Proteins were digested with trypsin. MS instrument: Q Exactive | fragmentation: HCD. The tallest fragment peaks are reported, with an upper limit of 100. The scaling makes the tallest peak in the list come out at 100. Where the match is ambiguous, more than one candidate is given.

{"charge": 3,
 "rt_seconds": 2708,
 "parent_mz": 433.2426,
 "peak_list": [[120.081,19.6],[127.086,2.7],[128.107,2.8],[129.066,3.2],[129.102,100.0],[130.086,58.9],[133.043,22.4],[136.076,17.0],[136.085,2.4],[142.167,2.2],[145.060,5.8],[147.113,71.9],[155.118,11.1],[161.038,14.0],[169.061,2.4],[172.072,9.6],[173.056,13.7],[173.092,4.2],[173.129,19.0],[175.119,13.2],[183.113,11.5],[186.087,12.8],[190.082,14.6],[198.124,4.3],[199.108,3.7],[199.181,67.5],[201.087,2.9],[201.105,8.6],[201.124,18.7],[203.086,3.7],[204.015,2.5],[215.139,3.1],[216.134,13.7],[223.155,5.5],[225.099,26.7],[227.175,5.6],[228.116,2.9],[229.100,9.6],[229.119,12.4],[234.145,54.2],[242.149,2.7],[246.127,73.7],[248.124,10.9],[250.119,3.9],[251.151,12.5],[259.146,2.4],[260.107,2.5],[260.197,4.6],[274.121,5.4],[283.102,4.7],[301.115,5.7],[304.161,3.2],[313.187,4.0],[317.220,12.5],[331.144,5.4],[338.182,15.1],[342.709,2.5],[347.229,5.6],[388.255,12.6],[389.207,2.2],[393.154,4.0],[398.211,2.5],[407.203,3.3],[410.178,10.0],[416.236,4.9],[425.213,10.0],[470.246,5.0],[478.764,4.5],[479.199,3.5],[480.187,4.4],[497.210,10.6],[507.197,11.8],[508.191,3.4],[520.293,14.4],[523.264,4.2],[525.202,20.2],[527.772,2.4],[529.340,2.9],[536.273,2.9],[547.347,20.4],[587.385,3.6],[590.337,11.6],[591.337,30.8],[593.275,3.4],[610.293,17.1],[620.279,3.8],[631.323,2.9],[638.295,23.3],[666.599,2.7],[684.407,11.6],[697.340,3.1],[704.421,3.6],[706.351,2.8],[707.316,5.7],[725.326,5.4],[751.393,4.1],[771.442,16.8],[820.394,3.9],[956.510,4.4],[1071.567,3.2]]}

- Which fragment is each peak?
  147.113 is y1, 234.145 is y2, 347.229 is y3, 547.347 is y5, 684.407 is y6, 342.709 is y6++, 771.442 is y7, 956.510 is y9, 478.764 is y9++, 536.273 is y10++, 227.175 is b2, 129.102 is y1-H2O, 130.086 is y1-NH3, 216.134 is y2-H2O, 529.340 is y5-H2O, 470.246 is y9-NH3++, 199.181 is a2, 301.115 is internal DGQ, 338.182 is internal SHI, 410.178 is internal GQSH, 425.213 is internal SHIS

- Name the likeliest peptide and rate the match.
  LLDGQSHISLSK
ID confidence: 0.99
Could also be: n/a